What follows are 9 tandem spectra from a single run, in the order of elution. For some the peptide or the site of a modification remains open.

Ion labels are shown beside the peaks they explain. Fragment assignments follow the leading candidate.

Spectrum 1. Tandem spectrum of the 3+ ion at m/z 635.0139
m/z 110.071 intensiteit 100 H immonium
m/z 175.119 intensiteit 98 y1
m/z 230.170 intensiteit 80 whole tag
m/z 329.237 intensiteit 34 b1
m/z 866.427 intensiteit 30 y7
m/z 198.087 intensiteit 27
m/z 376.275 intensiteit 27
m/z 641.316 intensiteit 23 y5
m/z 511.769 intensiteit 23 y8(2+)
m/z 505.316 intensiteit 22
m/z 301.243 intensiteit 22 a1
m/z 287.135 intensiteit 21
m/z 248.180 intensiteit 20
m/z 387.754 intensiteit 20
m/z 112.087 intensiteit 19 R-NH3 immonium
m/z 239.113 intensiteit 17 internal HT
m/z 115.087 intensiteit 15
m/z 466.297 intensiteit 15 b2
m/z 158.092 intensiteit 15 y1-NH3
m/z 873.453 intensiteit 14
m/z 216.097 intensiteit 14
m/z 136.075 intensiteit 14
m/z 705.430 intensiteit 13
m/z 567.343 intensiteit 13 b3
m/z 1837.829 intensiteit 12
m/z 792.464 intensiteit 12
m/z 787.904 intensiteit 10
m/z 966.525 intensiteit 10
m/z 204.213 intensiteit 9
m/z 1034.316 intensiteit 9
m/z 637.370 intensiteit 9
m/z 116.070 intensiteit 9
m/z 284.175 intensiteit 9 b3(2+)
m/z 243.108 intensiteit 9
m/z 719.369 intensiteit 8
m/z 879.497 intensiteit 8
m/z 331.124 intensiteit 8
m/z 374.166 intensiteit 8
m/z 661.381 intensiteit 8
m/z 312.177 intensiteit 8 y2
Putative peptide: (tmt)-VHTVVDRPQPMTHR via the M+1 peak
Confidence: 99%

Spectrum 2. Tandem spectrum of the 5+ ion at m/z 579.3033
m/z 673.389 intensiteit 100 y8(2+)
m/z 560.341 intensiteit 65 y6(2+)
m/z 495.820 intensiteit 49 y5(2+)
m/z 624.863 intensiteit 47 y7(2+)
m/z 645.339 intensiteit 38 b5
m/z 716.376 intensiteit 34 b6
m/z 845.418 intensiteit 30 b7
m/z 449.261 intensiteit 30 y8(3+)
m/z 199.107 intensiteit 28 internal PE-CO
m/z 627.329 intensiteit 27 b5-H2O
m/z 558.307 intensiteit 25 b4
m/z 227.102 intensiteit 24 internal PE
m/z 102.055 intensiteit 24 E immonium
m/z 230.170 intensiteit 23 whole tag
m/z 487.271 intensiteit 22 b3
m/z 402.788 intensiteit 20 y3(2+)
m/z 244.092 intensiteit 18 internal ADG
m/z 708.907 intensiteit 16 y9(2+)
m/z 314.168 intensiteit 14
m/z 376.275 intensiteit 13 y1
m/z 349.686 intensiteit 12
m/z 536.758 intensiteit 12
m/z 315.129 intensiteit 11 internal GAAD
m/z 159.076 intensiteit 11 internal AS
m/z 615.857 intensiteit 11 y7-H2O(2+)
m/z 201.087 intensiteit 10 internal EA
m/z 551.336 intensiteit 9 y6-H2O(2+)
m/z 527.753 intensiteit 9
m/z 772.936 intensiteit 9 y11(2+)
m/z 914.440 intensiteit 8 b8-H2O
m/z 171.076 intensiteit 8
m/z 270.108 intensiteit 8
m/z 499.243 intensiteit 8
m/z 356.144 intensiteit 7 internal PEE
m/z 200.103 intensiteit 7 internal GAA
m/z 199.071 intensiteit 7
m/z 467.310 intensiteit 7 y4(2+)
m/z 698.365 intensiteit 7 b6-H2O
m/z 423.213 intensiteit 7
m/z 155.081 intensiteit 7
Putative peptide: (tmt)-AGEASAESTGAADGAAPEEGEAK(tmt)K(tmt) via the M+1 peak
Confidence: 99%

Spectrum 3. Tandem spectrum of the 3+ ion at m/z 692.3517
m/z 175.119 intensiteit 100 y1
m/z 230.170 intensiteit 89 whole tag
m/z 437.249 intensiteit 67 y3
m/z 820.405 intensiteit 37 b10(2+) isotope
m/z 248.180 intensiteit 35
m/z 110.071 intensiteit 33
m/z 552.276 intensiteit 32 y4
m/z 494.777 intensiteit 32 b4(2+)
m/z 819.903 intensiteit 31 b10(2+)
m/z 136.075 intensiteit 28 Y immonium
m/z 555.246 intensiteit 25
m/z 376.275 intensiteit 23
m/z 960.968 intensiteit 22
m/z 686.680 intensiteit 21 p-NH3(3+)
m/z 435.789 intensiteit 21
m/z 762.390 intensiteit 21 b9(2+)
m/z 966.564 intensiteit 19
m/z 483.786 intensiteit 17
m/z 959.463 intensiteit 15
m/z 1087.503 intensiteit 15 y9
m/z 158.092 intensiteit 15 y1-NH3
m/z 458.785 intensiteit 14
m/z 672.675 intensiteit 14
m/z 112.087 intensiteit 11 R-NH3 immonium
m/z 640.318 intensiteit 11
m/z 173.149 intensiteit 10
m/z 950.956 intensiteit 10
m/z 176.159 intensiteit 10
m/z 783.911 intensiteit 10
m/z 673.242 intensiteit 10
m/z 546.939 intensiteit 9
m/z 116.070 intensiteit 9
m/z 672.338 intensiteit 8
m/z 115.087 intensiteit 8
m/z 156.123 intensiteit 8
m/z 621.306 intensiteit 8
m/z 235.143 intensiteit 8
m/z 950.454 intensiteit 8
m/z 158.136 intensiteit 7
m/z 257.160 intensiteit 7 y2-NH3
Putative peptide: (tmt)-K(tmt)TYDSYLGDDYVR with a sodium ion in place of a proton (+21.982 Da) (unlocalised)
Confidence: 40%

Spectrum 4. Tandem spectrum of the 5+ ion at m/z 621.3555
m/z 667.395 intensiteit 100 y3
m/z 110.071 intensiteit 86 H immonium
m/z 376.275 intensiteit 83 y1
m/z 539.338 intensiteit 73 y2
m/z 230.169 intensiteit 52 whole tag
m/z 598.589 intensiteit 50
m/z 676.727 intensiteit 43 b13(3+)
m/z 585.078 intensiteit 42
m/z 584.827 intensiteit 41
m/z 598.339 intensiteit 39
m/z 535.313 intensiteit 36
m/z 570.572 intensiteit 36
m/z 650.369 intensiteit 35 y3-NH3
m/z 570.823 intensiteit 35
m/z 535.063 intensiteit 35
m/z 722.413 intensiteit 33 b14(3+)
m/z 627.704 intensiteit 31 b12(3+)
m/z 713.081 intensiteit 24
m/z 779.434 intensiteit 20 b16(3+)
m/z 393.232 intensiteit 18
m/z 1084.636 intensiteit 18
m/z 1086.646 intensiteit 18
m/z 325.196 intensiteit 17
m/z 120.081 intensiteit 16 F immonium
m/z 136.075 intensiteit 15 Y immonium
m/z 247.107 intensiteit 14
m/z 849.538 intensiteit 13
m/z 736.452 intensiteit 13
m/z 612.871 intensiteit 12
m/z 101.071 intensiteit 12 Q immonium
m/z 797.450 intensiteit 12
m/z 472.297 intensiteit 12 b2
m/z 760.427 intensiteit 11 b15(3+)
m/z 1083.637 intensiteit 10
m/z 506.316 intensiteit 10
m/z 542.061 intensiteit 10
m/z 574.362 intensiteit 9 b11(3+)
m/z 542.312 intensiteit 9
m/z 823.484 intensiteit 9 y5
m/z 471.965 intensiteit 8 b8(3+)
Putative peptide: (tmt)-ELVSELK(tmt)RPPLC(cam)FHNGVQYK(tmt) via the M+1 peak
Confidence: 90%
Close rivals: (tmt)-ELVSELK(tmt)RPPLC(cam)FHN(deam)GVQYK(tmt), 10%

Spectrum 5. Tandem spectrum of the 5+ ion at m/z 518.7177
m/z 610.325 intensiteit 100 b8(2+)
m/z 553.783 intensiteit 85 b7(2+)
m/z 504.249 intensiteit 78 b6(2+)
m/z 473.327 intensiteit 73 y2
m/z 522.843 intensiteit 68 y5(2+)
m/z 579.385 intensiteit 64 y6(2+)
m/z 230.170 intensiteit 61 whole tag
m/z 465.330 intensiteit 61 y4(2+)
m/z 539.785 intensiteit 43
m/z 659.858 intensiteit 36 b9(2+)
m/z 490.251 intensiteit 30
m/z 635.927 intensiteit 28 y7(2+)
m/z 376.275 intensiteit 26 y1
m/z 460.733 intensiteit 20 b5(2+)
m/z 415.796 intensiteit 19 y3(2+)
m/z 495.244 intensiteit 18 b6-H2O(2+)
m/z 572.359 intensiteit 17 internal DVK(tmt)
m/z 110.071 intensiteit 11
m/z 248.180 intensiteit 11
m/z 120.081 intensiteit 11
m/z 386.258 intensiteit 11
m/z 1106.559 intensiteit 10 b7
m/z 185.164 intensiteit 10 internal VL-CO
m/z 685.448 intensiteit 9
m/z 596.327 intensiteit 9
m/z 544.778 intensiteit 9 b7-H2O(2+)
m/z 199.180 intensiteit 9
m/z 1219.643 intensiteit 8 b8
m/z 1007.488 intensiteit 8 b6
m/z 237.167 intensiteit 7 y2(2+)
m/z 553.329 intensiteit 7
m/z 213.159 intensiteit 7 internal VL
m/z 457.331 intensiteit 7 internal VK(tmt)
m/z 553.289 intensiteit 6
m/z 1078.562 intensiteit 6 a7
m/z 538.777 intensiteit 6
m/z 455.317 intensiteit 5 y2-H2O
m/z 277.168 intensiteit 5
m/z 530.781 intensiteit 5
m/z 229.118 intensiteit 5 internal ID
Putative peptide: (tmt)-RYC(cam)PNSVLVIIDVK(tmt)PK(tmt) via the M+1 peak
Confidence: 99%

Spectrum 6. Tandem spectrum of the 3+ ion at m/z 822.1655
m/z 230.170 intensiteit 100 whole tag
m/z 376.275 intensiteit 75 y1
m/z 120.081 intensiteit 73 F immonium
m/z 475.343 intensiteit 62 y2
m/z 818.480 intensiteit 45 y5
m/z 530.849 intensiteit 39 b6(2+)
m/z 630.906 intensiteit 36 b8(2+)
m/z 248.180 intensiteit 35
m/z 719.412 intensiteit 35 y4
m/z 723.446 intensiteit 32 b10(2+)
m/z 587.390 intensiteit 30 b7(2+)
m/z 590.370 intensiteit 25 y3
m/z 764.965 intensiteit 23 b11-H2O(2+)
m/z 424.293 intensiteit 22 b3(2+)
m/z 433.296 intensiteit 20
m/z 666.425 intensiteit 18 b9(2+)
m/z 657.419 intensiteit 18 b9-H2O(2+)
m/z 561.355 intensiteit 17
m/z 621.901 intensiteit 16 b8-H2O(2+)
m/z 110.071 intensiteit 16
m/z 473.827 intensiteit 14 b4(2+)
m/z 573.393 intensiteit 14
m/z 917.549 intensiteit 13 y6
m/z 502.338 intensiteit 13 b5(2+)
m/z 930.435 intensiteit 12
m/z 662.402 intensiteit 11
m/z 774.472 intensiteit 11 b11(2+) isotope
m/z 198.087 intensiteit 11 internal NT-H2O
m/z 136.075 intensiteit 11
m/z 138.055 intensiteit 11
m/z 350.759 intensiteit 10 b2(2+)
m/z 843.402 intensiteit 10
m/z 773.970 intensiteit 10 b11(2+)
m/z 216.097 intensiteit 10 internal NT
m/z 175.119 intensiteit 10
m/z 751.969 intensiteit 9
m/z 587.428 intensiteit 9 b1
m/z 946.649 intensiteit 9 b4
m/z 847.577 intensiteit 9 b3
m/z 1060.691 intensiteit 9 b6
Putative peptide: (tmt)-K(tmt)IFVGGLSANTVVEDVK(tmt) via the M+1 peak
Confidence: 99%

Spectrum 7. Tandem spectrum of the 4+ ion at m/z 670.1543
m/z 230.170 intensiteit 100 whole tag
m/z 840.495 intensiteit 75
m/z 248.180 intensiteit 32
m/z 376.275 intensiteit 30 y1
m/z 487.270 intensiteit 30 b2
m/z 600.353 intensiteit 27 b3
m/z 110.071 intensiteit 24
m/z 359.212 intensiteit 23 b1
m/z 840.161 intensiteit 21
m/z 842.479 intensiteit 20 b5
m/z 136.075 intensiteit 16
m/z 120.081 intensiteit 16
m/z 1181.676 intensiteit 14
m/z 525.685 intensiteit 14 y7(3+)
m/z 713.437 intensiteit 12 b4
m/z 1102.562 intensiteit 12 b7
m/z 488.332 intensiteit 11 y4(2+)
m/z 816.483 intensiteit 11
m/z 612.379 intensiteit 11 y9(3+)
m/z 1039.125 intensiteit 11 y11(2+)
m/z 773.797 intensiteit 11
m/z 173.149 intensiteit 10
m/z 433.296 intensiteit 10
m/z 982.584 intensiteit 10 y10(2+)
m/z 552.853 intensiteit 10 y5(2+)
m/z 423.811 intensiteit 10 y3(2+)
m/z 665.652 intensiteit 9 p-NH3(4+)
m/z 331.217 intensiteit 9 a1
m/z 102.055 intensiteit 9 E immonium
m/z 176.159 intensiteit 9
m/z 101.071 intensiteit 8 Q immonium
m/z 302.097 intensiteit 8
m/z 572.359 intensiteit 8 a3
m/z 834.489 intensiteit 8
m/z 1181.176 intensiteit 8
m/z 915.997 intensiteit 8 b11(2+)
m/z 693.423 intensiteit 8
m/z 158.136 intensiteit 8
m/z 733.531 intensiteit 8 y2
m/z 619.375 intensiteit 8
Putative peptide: (tmt)-EQIIEMELK(tmt)EEIK(tmt)K(tmt) via the M+1 peak
Confidence: 99%

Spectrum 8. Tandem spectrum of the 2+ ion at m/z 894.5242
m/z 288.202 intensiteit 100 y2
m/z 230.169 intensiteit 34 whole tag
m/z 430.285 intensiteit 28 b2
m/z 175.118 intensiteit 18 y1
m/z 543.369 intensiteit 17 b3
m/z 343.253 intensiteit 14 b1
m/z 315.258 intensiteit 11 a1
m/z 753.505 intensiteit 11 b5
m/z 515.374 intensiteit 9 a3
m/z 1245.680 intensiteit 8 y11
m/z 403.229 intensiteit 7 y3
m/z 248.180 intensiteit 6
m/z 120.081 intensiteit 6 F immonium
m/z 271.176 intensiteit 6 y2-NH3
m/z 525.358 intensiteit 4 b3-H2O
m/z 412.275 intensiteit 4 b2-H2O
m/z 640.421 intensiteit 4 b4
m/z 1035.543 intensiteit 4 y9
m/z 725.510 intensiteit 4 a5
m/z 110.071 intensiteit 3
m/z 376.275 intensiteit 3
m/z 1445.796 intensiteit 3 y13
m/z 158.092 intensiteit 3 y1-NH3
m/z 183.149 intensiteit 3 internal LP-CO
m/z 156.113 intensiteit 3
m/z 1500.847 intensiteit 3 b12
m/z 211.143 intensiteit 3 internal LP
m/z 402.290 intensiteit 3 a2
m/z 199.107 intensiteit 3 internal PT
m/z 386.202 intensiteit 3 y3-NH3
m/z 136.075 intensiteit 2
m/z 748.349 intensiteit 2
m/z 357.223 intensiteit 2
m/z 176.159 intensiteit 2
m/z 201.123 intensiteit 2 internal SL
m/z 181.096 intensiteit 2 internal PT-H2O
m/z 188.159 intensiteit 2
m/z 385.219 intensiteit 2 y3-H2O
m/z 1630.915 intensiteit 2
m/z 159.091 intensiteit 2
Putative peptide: (tmt)-ISLPLPTFSSLN(deam)LR
Confidence: 99%

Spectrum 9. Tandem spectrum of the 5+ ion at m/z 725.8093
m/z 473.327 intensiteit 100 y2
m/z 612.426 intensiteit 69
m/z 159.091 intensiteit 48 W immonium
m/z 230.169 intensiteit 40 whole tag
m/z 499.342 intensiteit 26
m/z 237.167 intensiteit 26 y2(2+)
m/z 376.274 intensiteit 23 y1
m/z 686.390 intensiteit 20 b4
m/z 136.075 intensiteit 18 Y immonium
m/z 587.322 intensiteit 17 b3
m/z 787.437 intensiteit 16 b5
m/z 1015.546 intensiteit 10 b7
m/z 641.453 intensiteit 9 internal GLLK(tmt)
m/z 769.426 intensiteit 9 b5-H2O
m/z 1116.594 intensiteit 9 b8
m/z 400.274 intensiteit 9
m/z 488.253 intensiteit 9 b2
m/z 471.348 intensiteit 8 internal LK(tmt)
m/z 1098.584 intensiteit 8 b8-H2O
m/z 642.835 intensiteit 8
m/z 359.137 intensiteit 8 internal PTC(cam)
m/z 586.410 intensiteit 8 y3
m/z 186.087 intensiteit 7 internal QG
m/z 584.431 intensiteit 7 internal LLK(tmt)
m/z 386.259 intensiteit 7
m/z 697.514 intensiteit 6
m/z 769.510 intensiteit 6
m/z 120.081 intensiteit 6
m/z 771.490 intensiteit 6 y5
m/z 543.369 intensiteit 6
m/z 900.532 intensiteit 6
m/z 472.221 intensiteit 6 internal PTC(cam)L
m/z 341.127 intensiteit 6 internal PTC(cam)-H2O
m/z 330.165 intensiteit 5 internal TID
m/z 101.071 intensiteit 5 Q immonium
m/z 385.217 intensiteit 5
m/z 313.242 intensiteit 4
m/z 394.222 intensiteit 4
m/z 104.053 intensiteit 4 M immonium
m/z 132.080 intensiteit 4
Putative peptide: (tmt)-EEVVTIDTWM(ox)QGLLK(tmt)PTC(cam)LYGQLPK(tmt) via the M+2 peak
Confidence: 65%
Close rivals: (tmt)-EEVVTIDTWMQGLLK(tmt)P(ox)TC(cam)LYGQLPK(tmt) via the M+2 peak, 20%

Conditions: Origin (species): Mus musculus. The protease used was trypsin. For these measurements the instrument was Q Exactive and fragmentation was done by HCD.